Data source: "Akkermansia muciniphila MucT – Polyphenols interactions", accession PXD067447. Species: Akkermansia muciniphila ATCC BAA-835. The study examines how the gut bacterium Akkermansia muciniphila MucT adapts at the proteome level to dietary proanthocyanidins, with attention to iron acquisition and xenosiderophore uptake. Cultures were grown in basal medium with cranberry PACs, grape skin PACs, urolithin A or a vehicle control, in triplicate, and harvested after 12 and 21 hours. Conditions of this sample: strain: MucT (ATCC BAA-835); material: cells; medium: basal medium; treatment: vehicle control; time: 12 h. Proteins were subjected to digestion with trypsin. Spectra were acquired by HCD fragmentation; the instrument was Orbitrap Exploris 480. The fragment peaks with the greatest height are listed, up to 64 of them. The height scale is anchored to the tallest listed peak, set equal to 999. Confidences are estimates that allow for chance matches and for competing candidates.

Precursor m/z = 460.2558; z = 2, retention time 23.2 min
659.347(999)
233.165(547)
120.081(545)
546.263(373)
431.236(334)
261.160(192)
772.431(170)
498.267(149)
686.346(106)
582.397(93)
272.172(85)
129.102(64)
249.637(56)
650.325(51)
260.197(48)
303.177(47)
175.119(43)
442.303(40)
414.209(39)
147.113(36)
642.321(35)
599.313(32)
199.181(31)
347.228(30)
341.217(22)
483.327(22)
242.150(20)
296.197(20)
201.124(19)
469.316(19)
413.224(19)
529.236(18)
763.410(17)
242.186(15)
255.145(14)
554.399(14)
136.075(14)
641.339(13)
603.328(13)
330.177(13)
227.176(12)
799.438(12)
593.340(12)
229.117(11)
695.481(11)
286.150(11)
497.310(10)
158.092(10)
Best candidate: FLLDQGAR [0.99]
Monoisotopic mass: 918.4923 Da | Matched intensity: 78% | Backbone bonds with an ion: 6 of 7 | Organism: Akkermansia muciniphila | Measured neutral mass: 918.497 Da | Residues whose order the peaks leave open: G6-A7
Fragment annotation: F immonium at 120.081, y1-NH3 at 158.092, y1 at 175.119, int LL-CO at 199.181, int LD-CO at 201.124, int LL at 227.176, int LD at 229.117, a2 at 233.165, b2 at 261.160, y3-NH3 at 286.150, y3 at 303.177, y6^2 at 330.177, y4-H2O at 413.224, y4-NH3 at 414.209, y4 at 431.236, y5-NH3 at 529.236, y5 at 546.263, b5-H2O at 599.313, y6-H2O at 641.339, y6-NH3 at 642.321, y6 at 659.347, y7 at 772.431
Likely also present: LKGLAVISTPEPR, charge 3, m/z 460.95; its peaks: b2 at 242.186, y2 at 272.172, b5 at 483.327, y4 at 498.267, b6 at 582.397, y6 at 686.346, b7 at 695.481